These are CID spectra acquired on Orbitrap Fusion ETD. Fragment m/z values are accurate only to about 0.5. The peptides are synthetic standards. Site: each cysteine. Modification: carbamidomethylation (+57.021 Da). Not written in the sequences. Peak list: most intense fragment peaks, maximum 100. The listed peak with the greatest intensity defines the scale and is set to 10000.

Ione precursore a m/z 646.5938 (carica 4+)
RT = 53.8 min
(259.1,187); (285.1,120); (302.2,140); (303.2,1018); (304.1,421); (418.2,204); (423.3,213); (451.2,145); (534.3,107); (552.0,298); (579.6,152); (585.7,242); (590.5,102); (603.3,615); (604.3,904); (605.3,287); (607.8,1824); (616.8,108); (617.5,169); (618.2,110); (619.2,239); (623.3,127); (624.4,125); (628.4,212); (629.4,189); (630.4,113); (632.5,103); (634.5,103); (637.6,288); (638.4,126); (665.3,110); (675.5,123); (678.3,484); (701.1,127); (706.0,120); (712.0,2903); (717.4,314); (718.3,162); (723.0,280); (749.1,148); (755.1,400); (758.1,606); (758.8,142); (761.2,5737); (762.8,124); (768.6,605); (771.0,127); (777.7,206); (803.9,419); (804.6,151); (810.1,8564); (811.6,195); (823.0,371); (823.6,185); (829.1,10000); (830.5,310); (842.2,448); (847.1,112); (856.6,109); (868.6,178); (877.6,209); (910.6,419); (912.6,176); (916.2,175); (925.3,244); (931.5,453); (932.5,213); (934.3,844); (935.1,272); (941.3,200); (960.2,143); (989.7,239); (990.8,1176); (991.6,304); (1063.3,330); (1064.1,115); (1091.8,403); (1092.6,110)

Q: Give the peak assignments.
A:
303.2,y2
418.2,y3
604.3,y4
717.4,y5
830.5,y6
931.5,y7
768.6,y12^2
842.2,y13^2
910.6,y14^2
607.8,y14^3
712.0,y17^3
810.1,y19^3
829.1,y20^3
877.6,b15^2
934.3,b16^2
990.8,b17^2
628.4,b11-H2O^2
423.3,a4
761.2,b19^3 or y18^3
605.3,y4 M+1
718.3,y5 M+1
932.5,y7 M+1

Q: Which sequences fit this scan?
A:
- VGFFTLVHFPQEHITLLWDQR, 99%